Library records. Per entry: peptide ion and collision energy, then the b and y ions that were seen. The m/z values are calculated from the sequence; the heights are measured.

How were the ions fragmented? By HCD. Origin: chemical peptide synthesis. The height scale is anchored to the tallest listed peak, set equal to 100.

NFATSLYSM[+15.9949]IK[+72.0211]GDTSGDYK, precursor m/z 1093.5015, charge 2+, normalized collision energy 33
147.113 17 y1+
262.119 69 b2+
310.176 43 y2+
333.156 59 b3+
425.203 8 y3+
434.203 12 b4+
482.225 14 y4+
521.235 5 b5+
569.257 23 y5+
634.320 7 b6+
670.304 48 y6+
785.331 17 y7+
842.353 100 y8+
1042.469 60 y9+
1155.553 25 y10+
1302.588 10 y11+
1389.620 33 y12+
1552.684 20 y13+
1752.800 7 y15+

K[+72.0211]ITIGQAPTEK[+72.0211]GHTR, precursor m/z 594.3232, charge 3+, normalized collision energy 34
175.119 7 y1+
207.116 1 y3++
276.167 7 y2+
293.184 1 b5++
314.207 18 b2+
335.685 2 y5++
357.213 1 b6++
413.226 4 y3+
415.255 20 b3+
450.730 4 y7++
470.247 21 y4+
499.257 39 y8++
528.339 3 b4+
534.775 12 y9++
585.361 4 b5+
627.315 9 y11++
670.363 18 y5+
683.857 2 y12++
684.872 1 b12++
713.419 3 b6+
734.381 4 y13++
784.456 3 b7+
790.923 1 y14++
799.406 15 y6+
900.453 23 y7+
997.506 100 y8+
1068.543 28 y9+
1196.602 2 y10+
1253.623 18 y11+
1366.707 1 y12+

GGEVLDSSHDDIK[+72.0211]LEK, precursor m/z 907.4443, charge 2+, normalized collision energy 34
115.050 16 b2+
147.113 44 y1+
244.093 100 b3+
276.155 21 y2+
343.161 34 b4+
389.239 25 y3+
589.356 21 y4+
679.825 12 y11++
702.440 11 y5+
736.367 15 y12++
785.902 15 y13++
817.467 12 y6+
932.494 10 y7+
1069.552 18 y8+
1112.449 23 b11+
1156.584 18 y9+
1225.533 21 b12+
1243.616 21 y10+
1358.643 47 y11+
1425.649 19 b13+
1471.728 27 y12+

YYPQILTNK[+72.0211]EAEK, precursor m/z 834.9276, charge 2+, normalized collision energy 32
147.113 31 y1+
276.155 15 y2+
327.134 16 b2+
347.193 13 y3+
552.245 2 b4+
665.329 3 b5+
671.864 100 y11++
676.351 13 y5+
753.396 7 y12++
778.413 1 b6+
790.394 14 y6+
879.461 1 b7+
891.442 45 y7+
1004.526 79 y8+
1117.610 88 y9+
1193.620 4 b9+
1245.668 10 y10+
1342.721 38 y11+
1505.785 4 y12+

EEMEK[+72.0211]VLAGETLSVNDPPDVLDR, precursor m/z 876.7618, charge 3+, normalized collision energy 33
175.119 11 y1+
259.092 5 b2+
290.146 2 y2+
357.693 2 y6++
390.133 2 b3+
403.230 5 y3+
406.219 18 y7++
466.226 1 b7++
501.744 1 b8++
502.298 11 y4+
519.176 2 b4+
617.325 5 y5+
714.378 13 y6+
719.292 6 b5+
811.431 100 y7+
818.360 8 b6+
909.427 4 b16++
926.458 5 y8+
931.444 5 b7+
1002.481 5 b8+
1040.501 14 y9+
1059.503 2 b9+
1139.569 3 y10+
1188.545 2 b10+
1226.601 9 y11+
1227.583 6 b22++
1289.593 1 b11+
1339.685 1 y12+
1440.733 1 y13+

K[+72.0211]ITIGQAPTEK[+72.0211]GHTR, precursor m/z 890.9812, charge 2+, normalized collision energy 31
175.119 25 y1+
276.167 17 y2+
314.207 53 b2+
413.226 4 y3+
415.255 100 b3+
470.247 23 y4+
499.257 3 y8++
528.339 10 b4+
627.315 8 y11++
670.363 15 y5+
683.857 5 y12++
684.872 5 b12++
713.419 5 b6+
734.381 4 y13++
784.456 10 b7+
799.406 7 y6+
900.453 5 y7+
997.506 90 y8+
1068.543 45 y9+
1196.602 13 y10+
1253.623 69 y11+
1366.707 11 y12+
1368.737 4 b12+
1467.755 27 y13+

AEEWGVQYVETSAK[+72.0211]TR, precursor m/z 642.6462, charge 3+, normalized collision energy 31
175.119 23 y1+
201.087 62 b2+
238.645 2 y3++
274.164 4 y4++
276.167 27 y2+
317.680 7 y5++
330.130 25 b3+
368.203 7 y6++
432.725 1 y7++
476.283 37 y3+
482.259 1 y8++
516.209 5 b4+
547.320 46 y4+
563.791 1 y9++
573.230 16 b5+
627.820 2 y10++
634.352 69 y5+
672.299 19 b6+
677.354 1 y11++
735.400 88 y6+
798.904 1 y13++
800.357 23 b7+
864.442 100 y7+
876.410 1 b15++
963.421 18 b8+
963.511 21 y8+
1062.489 4 b9+
1126.574 13 y9+
1191.532 1 b10+
1254.632 3 y10+
1292.579 1 b11+
1353.701 1 y11+
1410.722 2 y12+